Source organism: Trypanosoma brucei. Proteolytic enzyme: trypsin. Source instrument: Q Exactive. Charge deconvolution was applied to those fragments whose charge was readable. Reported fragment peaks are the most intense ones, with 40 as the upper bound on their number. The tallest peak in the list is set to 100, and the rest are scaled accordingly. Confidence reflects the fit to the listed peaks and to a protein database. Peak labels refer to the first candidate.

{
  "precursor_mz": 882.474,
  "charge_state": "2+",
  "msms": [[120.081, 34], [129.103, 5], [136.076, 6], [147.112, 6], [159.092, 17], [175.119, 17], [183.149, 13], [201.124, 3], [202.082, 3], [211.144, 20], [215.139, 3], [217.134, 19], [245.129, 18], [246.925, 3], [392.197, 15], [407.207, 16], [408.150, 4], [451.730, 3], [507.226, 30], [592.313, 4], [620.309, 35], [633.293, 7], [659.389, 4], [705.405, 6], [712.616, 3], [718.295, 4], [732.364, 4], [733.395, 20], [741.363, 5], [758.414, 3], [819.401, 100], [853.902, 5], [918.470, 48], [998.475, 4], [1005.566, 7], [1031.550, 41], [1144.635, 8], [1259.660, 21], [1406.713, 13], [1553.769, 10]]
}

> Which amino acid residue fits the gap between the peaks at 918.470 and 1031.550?
A residue mass of 113.084, that of leucine or isoleucine (L/I), matches the observed gap of 113.080.

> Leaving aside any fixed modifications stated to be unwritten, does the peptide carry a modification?
None to report.

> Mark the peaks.
819.401 -> y7, 918.470 -> y8, 1031.550 -> y9, 620.309 -> b5, 120.081 -> imm(F), 507.226 -> PFFD internal, 1259.660 -> y11, 211.144 -> b2, 733.395 -> b6, 217.134 -> PF-CO internal, 245.129 -> PF internal, 175.119 -> y1, 407.207 -> y3, 392.197 -> PFF internal, 1406.713 -> y12, 183.149 -> a2, 1144.635 -> y10, 592.313 -> a5, 201.124 -> TV internal

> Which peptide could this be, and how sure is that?
IPFFDILVPTVDTMR
Probability correct: 0.99

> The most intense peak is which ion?
mz=819.401; ion=y7; description=the last 7 residues (PTVDTMR), charge 1+

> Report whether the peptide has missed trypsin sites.
Count: 0.